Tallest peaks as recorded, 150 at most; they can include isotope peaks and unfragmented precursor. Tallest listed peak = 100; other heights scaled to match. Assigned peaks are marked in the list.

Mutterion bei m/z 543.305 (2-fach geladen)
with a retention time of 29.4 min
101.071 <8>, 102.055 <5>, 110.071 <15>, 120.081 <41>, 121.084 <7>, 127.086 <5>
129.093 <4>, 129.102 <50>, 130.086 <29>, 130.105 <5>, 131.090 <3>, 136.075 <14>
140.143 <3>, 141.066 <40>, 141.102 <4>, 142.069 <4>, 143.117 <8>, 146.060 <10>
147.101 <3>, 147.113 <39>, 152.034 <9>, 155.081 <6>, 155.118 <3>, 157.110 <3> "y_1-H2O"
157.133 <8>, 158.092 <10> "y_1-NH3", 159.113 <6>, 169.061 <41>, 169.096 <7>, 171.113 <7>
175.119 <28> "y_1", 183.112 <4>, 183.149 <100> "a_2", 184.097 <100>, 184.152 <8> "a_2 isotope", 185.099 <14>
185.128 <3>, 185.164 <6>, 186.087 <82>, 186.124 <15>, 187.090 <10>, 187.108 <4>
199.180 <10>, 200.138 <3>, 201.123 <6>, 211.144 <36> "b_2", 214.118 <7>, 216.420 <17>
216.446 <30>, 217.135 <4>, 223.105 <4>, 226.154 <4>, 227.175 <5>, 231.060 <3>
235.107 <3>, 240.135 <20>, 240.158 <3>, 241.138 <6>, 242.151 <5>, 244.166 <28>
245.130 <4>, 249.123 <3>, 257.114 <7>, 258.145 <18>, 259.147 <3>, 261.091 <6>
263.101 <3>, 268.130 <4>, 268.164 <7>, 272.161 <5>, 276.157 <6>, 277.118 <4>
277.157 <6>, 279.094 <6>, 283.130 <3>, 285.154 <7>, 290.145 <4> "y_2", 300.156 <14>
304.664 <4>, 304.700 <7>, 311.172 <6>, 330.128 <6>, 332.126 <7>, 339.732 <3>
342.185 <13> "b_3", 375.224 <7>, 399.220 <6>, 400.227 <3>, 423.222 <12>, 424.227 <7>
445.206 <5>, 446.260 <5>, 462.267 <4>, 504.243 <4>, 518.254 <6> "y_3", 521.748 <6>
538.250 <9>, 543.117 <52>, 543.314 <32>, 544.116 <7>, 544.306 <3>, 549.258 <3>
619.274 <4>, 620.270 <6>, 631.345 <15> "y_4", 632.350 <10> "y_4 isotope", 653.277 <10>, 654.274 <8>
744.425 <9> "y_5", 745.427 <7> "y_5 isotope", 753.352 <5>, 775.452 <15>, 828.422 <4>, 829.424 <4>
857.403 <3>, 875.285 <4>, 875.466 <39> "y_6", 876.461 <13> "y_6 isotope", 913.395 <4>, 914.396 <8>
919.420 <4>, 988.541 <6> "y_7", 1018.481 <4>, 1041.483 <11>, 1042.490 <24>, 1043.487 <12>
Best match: PIMLLK[+100.0160]DR
Estimated probability: 0.90
PTMs: succinylation on K6; Theoretical neutral mass: 1084.5951 Da; Backbone bonds with an ion: 7 of 7; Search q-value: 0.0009; Organism: Mus musculus; Precursor neutral mass: 1084.595 Da; Peptide ends: one end was not made by the enzyme; Stretches of unproven order: none

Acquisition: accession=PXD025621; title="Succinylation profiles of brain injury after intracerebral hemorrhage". Organism of origin: Mus musculus. The sample was digested using trypsin. Setup: Q Exactive HF, HCD.